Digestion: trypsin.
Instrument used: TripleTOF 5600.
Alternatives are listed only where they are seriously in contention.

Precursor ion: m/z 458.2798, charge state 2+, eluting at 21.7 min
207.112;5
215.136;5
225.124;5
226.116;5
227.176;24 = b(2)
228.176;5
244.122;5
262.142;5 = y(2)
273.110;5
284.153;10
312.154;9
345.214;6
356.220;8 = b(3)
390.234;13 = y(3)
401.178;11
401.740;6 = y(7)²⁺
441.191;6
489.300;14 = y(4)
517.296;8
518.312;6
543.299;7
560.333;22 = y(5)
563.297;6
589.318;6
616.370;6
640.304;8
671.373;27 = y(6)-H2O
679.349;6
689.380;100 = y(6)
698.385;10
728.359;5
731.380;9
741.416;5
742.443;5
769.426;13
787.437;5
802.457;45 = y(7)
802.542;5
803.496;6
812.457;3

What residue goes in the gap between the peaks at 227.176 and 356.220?
The observed gap, 129.044, agrees with the residue mass of glutamate (E), 129.043.

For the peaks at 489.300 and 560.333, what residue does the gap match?
The gap equals 71.033 and corresponds to alanine (A), which has a residue mass of 71.037.

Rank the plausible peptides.
1) ILEAVKDK [very high]

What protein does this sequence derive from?
Cytochrome c oxidase subunit 5A, mitochondrial (A0A8K9XHT6), residues 150 to 157 (not unique: other genes encoding it, 5).

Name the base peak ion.
The ion at m/z 689.380 is y(6), corresponding to the last 6 residues (EAVKDK), charge 1+.

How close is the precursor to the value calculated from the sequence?
The calculated m/z is 458.2791, so the error is +1.5 ppm.